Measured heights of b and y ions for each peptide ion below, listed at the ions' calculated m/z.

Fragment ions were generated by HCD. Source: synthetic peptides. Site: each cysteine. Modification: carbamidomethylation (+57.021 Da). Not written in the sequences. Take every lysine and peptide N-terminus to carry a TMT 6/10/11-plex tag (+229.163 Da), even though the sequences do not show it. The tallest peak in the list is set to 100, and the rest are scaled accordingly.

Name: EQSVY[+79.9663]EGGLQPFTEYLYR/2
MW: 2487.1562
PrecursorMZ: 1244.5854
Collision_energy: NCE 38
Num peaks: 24
175.119 57 y1
338.182 21 y2
359.213 94 b1
451.266 16 y3
487.271 75 b2
574.303 82 b3
614.330 60 y4
673.372 62 b4
743.372 18 y5
844.420 17 y6
916.401 22 b5
991.488 6 y7
1045.444 27 b6
1088.541 100 y8
1102.466 12 b7
1159.487 28 b8
1216.600 19 y9
1272.571 19 b9
1329.684 11 y10
1386.705 16 y11
1400.630 40 b10
1443.727 43 y12
1572.769 20 y13
1815.799 10 y14

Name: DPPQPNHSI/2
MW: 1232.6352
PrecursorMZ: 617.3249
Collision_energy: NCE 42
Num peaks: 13
110.071 83 H immonium
132.102 1 y1
219.134 3 y2
345.197 100 b1
356.193 12 y3
442.250 44 b2
470.236 1 y4
508.262 2 b7^2+
539.303 5 b3
567.289 4 y5
667.361 58 b4
878.457 18 b6
889.453 5 y8

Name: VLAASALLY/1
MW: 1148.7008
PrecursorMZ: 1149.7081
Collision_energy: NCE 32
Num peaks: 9
295.165 1 y2
329.239 29 b1
442.323 31 b2
513.360 49 b3
584.397 48 b4
671.429 56 b5
742.466 88 b6
855.550 100 b7
968.634 40 b8

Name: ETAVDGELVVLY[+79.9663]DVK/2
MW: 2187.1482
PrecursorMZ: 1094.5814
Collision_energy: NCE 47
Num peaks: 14
359.213 100 b1
376.276 66 y1
460.260 95 b2
475.344 58 y2
531.298 79 b3
590.371 10 y3
630.366 28 b4
745.393 61 b5
802.414 22 b6
931.457 70 b7
1044.541 21 b8
1045.553 17 y6
1143.609 6 b9
1144.622 6 y7

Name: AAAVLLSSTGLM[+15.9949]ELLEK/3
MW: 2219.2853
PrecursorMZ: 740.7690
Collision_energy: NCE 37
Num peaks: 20
301.207 4 b1
372.244 6 b2
376.276 75 y1
443.282 22 b3
505.318 88 y2
542.350 80 b4
618.402 89 y3
655.434 100 b5
731.486 39 y4
768.518 57 b6
855.550 30 b7
860.529 33 y5
942.582 6 b8
1007.564 12 y6
1043.630 4 b9
1100.651 12 b10
1120.649 2 y7
1177.670 5 y8
1213.735 9 b11
1278.718 1 y9

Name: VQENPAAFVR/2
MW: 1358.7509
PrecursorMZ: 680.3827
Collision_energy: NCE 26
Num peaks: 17
175.119 81 y1
274.187 6 y2
329.239 85 b1
421.256 8 y3
457.297 25 b2
492.293 5 y4
563.330 2 y5
586.340 49 b3
660.383 37 y6
700.383 54 b4
774.426 49 y7
868.473 19 b6
903.468 26 y8
939.510 59 b7
1031.527 100 y9
1086.578 34 b8
1185.646 48 b9

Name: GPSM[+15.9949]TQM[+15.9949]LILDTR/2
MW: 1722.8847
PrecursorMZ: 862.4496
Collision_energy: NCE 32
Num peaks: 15
175.119 9 y1
276.167 100 y2
287.192 10 b1
391.194 3 y3
471.276 2 b3
504.278 3 y4
617.362 2 y5
719.360 2 b5
730.446 2 y6
847.418 3 b6
994.453 1 b7
1005.540 3 y8
1107.538 2 b8
1220.622 1 b9
1448.733 4 b11

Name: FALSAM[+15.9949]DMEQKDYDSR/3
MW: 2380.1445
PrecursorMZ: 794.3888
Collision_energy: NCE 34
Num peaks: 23
175.119 7 y1
262.151 100 y2
377.178 2 y3
377.239 10 b1
448.276 13 b2
506.767 1 y6^2+
540.241 20 y4
561.360 10 b3
570.796 8 y7^2+
635.317 1 y8^2+
648.392 6 b4
655.268 2 y5
700.838 28 y9^2+
719.429 7 b5
758.351 4 y10^2+
863.949 1 b11^2+
921.463 6 b12^2+
981.491 3 b7
1002.964 1 y15^2+
1060.508 10 b14^2+
1104.024 1 b15^2+
1112.532 5 b8
1241.574 1 b9

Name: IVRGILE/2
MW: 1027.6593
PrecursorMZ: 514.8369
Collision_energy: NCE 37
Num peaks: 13
148.060 59 y1
261.145 81 y2
328.226 45 b4^2+
343.254 36 b1
384.768 61 b5^2+
441.310 100 b6^2+
442.323 31 b2
587.351 8 y5
598.424 3 b3
655.445 3 b4
686.420 34 y6
768.529 11 b5
881.613 3 b6

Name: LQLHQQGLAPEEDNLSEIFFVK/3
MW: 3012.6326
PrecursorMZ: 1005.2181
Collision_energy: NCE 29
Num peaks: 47
343.254 5 b1
361.232 5 b4^2+
376.276 53 y1
425.261 16 b5^2+
471.313 10 b2
475.344 36 y2
489.290 21 b6^2+
517.801 73 b7^2+
574.343 63 b8^2+
584.397 20 b3
609.861 64 b9^2+
622.413 59 y3
658.388 2 b10^2+
721.456 31 b4
722.909 10 b11^2+
769.481 100 y4
787.430 11 b12^2+
844.944 17 b13^2+
849.514 23 b5
882.565 41 y5
898.469 13 y13^2+
901.965 38 b14^2+
933.988 3 y14^2+
958.507 30 b15^2+
977.573 17 b6
1002.023 9 b16^2+
1011.608 29 y6
1034.594 15 b7
1066.545 24 b17^2+
1098.640 69 y7
1123.087 15 b18^2+
1147.678 46 b8
1196.621 7 b19^2+
1211.724 14 y8
1215.629 2 y19^2+
1218.716 98 b9
1270.155 3 b20^2+
1325.767 13 y9
1440.794 9 y10
1444.811 4 b11
1569.836 5 y11
1573.854 1 b12
1688.880 3 b13
1698.879 4 y12
1795.932 33 y13
1802.923 2 b14
1866.969 6 y14

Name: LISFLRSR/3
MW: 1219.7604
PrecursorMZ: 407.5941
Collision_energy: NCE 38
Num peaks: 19
175.119 47 y1
209.630 4 y3^2+
262.151 44 y2
266.172 9 y4^2+
339.706 8 y5^2+
343.254 100 b1
383.222 19 y6^2+
418.252 5 y3
439.764 42 y7^2+
456.338 58 b2
480.316 7 b6^2+
523.832 8 b7^2+
531.336 5 y4
543.370 60 b3
678.405 3 y5
690.439 12 b4
765.437 10 y6
803.523 2 b5
878.521 4 y7

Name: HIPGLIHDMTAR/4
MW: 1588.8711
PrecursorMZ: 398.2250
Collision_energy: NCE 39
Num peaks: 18
175.119 15 y1
184.118 8 b1^2+
246.156 4 y2
317.697 3 b4^2+
347.204 7 y3
365.669 27 y6^2+
367.229 100 b1
370.862 1 y10^3+
422.211 3 y7^2+
478.244 33 y4
480.313 10 b2
507.263 4 y9^2+
593.271 32 y5
634.387 2 b4
730.330 29 y6
747.471 2 b5
843.414 7 y7
1013.520 3 y9

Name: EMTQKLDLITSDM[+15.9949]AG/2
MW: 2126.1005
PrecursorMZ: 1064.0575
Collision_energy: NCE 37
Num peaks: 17
294.112 3 y3
359.213 11 b1
490.253 5 b2
591.301 4 b3
652.868 100 b7^2+
709.410 37 b8^2+
719.360 4 b4
765.952 23 b9^2+
816.476 9 b10^2+
859.992 3 b11^2+
917.505 38 b12^2+
991.023 1 b13^2+
1076.617 3 b5
1189.702 2 b6
1304.728 7 b7
1417.812 3 b8
1530.897 1 b9

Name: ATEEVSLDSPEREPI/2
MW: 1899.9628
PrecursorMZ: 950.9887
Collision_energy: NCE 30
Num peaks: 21
229.155 10 y2
301.207 15 b1
402.255 6 b2
514.298 11 y4
531.298 11 b3
660.340 17 b4
740.394 9 y6
759.409 16 b5
772.394 16 b12^2+
827.426 100 y7
836.915 45 b13^2+
846.441 7 b6
885.441 4 b14^2+
959.525 5 b7
1055.537 3 y9
1074.552 69 b8
1142.569 8 y10
1161.584 8 b9
1241.637 5 y11
1370.680 3 y12
1499.722 2 y13